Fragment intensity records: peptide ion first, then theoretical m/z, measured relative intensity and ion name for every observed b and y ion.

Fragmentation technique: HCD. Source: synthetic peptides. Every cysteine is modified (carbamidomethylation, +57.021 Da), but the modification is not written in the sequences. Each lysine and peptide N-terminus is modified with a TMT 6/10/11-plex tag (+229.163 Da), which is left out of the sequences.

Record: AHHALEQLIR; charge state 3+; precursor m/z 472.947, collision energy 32
175.119[15.0] (y1)
219.637[2.0] (b2(2+))
288.166[79.0] (b3(2+))
288.203[3.0] (y2)
301.207[16.0] (b1)
323.685[53.0] (b4(2+))
380.227[9.0] (b5(2+))
401.287[5.0] (y3)
438.266[100.0] (b2)
444.748[10.0] (b6(2+))
490.288[17.0] (y8(2+))
508.777[12.0] (b7(2+))
529.346[18.0] (y4)
558.817[1.0] (y9(2+))
565.319[3.0] (b8(2+))
575.325[7.0] (b3)
646.362[3.0] (b4)
658.388[31.0] (y5)
771.472[51.0] (y6)
842.509[38.0] (y7)
979.568[2.0] (y8)

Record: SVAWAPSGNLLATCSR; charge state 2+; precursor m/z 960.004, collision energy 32
175.119[13.0] (y1)
262.151[3.0] (y2)
317.202[24.0] (b1)
416.271[32.0] (b2)
422.182[3.0] (y3)
487.308[62.0] (b3)
523.229[4.0] (y4)
594.266[7.0] (y5)
673.387[53.0] (b4)
707.350[7.0] (y6)
744.424[76.0] (b5)
820.435[3.0] (y7)
928.509[21.0] (b7)
934.477[2.0] (y8)
991.499[4.0] (y9)
1078.531[5.0] (y10)
1099.573[5.0] (b9)
1175.584[100.0] (y11)
1212.657[6.0] (b10)
1246.621[46.0] (y12)
1325.741[5.0] (b11)
1396.779[4.0] (b12)
1432.700[28.0] (y13)
1503.737[29.0] (y14)
1602.806[7.0] (y15)
1744.889[5.0] (b15)

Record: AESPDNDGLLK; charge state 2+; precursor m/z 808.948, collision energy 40
301.207[70.0] (b1)
376.276[95.0] (y1)
430.250[100.0] (b2)
489.360[39.0] (y2)
517.282[48.0] (b3)
602.444[7.0] (y3)
614.335[1.0] (b4)
659.465[46.0] (y4)
729.362[29.0] (b5)
774.492[6.0] (y5)
843.405[6.0] (b6)
888.535[11.0] (y6)
958.432[22.0] (b7)
1003.562[2.0] (y7)
1015.453[13.0] (b8)
1128.537[8.0] (b9)
1187.647[3.0] (y9)
1241.621[2.0] (b10)
1316.690[1.0] (y10)

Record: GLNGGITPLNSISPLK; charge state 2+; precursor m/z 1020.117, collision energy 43
287.192[52.0] (b1)
376.276[99.0] (y1)
400.276[32.0] (b2)
489.360[17.0] (y2)
514.319[44.0] (b3)
571.340[27.0] (b4)
586.413[93.0] (y3)
628.362[100.0] (b5)
673.445[63.0] (y4)
741.446[72.0] (b6)
786.529[12.0] (y5)
842.493[75.0] (b7)
987.604[7.0] (y7)
1052.630[12.0] (b9)
1166.673[9.0] (b10)
1197.740[9.0] (y9)
1253.705[10.0] (b11)

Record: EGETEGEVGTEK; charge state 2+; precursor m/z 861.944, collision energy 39
359.213[69.2] (b1)
376.276[100.0] (y1)
416.234[23.1] (b2)
505.318[34.6] (y2)
545.277[69.2] (b3)
606.366[23.1] (y3)
646.325[26.9] (b4)
663.387[76.9] (y4)
762.456[42.3] (y5)
775.367[46.1] (b5)
832.389[23.1] (b6)
891.498[7.7] (y6)
948.520[34.6] (y7)
961.431[57.7] (b7)
1060.500[23.1] (b8)
1077.562[11.5] (y8)
1117.521[11.5] (b9)
1178.610[11.5] (y9)
1347.611[3.8] (b11)
1364.674[7.7] (y11)

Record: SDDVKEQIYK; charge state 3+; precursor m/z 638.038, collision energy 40
317.202[12.0] (b1)
376.276[55.0] (y1)
432.229[46.0] (b2)
502.295[12.0] (b5(2+))
539.339[61.0] (y2)
547.256[100.0] (b3)
566.816[26.0] (b6(2+))
630.845[53.0] (b7(2+))
633.895[11.0] (y6(2+))
646.325[14.0] (b4)
652.423[24.0] (y3)
683.429[36.0] (y7(2+))
687.387[20.0] (b8(2+))
740.942[16.0] (y8(2+))
768.919[7.0] (b9(2+))
780.482[18.0] (y4)
798.456[7.0] (y9(2+))
909.524[15.0] (y5)
1132.625[2.0] (b6)
1260.684[3.0] (b7)

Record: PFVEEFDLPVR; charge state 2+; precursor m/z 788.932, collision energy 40
175.119[30.0] (y1)
274.187[1.0] (y2)
327.223[2.0] (b1)
371.240[20.0] (y3)
474.291[22.0] (b2)
484.324[100.0] (y4)
573.360[15.0] (b3)
599.351[3.0] (y5)
702.402[14.0] (b4)
746.420[7.0] (y6)
831.445[14.0] (b5)
875.462[6.0] (y7)
978.513[3.0] (b6)
1004.505[4.0] (y8)
1093.540[28.0] (b7)
1103.573[3.0] (y9)
1206.624[2.0] (b8)
1250.642[2.0] (y10)
1402.746[2.0] (b10)